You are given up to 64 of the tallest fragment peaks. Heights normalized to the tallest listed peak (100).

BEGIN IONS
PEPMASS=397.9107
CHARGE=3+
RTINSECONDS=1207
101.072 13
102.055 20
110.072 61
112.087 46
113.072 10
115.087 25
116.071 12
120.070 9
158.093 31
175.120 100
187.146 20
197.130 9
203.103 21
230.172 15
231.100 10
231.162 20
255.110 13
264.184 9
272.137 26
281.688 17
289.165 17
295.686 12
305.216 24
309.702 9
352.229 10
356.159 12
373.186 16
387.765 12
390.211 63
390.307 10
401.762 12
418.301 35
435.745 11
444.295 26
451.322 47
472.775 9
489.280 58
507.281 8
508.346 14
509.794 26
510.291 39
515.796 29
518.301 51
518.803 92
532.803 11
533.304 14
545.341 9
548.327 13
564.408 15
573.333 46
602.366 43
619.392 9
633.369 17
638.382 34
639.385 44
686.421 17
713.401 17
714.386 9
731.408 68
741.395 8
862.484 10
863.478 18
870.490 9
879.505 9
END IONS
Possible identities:
  [TMTpro]-RELVTNR (firm, 99%)
Calculated mass: 1190.7056 Da
Mass error: +3.9 ppm
Protein match: 2-oxoglutarate dehydrogenase complex component E1 (Ogdh, Q60597)
Residues: 643-649
Precursor neutral mass: 1190.710 Da
Stretches of unproven order: none
Interpreted peaks: 175.120 [y1+] | 731.408 [y6+] | 390.211 [y3+] | 489.280 [y4+] | 112.087 [immonium R-NH3] | 573.333 [b2-NH3+] | 602.366 [y5+] | 158.093 [y1-NH3+] | 272.137 [y2-NH3+] | 305.216 [tag ion] | 102.055 [immonium E] | 231.162 [b1++] | 686.421 [b3-NH3+] | 713.401 [y6-H2O+] | 289.165 [y2+] | 373.186 [y3-NH3+] | 401.762 [b4++] | 295.686 [b2++] | 352.229 [b3++] | 714.386 [y6-NH3+]

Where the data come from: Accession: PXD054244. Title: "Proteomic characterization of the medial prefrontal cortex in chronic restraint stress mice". The sample was taken from Mus musculus. Sample details: material: medial prefrontal cortex. The peptides come from proteins digested with trypsin. Source instrument: Orbitrap Fusion Lumos.